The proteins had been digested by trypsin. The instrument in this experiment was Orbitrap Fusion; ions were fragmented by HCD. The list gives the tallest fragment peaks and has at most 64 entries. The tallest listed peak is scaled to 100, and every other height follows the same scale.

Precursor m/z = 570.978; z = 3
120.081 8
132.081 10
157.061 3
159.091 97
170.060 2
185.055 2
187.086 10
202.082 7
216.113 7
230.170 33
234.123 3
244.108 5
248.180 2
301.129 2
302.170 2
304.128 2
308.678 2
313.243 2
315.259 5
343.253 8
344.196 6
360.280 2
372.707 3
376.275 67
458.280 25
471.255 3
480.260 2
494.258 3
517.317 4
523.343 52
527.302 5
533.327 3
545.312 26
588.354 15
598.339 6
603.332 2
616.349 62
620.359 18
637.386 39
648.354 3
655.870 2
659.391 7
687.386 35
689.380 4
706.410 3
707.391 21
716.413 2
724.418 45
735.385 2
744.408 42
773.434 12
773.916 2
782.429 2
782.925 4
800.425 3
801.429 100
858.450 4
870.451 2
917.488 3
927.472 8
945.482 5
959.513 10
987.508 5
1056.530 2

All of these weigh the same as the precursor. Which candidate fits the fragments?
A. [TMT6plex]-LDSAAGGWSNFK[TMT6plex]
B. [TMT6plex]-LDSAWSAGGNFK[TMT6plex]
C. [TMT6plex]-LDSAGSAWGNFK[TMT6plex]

A

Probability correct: 0.99
Ion assignments: 376.275 is y1, 523.343 is y2, 637.386 is y3, 724.418 is y4, 343.253 is b1, 458.280 is b2, 545.312 is b3, 616.349 is b4, 687.386 is b5, 744.408 is b6, 801.429 is b7, 987.508 is b8, 620.359 is y3-NH3, 706.410 is y4-H2O, 707.391 is y4-NH3, 527.302 is b3-H2O, 598.339 is b4-H2O, 1056.530 is b9-H2O, 315.259 is a1, 517.317 is a3, 588.354 is a4, 659.391 is a5, 716.413 is a6, 773.434 is a7, 959.513 is a8, 202.082 is int. SN, 216.113 is int. GW-CO, 244.108 is int. GW, 301.129 is int. GGW, 120.081 is F immonium, 159.091 is W immonium, 230.170 is cleaved tag